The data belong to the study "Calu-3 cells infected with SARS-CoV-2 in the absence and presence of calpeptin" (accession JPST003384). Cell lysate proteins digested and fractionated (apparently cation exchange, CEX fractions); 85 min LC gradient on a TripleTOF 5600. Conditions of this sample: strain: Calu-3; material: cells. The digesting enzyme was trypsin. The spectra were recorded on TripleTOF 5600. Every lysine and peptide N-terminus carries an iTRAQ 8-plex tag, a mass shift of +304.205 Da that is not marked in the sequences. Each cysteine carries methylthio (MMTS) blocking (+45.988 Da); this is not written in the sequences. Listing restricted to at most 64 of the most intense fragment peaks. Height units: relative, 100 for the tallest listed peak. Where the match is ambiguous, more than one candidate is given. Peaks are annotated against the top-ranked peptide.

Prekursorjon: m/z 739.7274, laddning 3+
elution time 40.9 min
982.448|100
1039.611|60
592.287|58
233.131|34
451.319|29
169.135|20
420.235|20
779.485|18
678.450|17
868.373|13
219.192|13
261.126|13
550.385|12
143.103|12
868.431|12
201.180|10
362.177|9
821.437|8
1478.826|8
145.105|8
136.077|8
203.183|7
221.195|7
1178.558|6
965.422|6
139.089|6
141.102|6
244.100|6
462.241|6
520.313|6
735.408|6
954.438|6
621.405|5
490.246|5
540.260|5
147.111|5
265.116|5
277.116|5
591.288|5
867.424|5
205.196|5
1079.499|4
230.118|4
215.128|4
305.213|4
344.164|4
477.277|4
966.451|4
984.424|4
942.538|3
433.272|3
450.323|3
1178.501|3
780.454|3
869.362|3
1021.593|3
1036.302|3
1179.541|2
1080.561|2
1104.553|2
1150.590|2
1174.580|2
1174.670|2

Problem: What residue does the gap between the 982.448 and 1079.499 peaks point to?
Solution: Difference 97.051, in line with proline (P) (residue mass 97.053).

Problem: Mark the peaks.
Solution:
136.077 immonium Y
233.131 int(PY-CO)
261.126 int(PY)
265.116 int(YT)
277.116 int(FE)
305.213 tag ion
420.235 b(1)
451.319 y(1)
520.313 y(7)++
550.385 y(2)
592.287 b(3)
678.450 y(4)
779.485 y(5)
942.538 y(6)
965.422 b(6)-NH3
982.448 b(6)
1021.593 y(7)-H2O
1039.611 y(7)
1079.499 b(7)
1178.558 b(8)
1478.826 y(11)

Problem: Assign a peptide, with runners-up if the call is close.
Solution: DGDFENPVPYTGAVK
Confidence in the match: very high

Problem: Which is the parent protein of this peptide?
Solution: Endoplasmic reticulum resident protein 29 (ERP29, P30040), residues 123 to 137.

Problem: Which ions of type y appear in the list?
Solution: y1, y2, y4, y5, y6, y7 and y11.

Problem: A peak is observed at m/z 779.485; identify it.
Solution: Ion y(5) is the peak at m/z 779.485: the last 5 residues (TGAVK), charge 1+.

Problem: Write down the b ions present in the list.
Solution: b1, b3, b6, b7 and b8.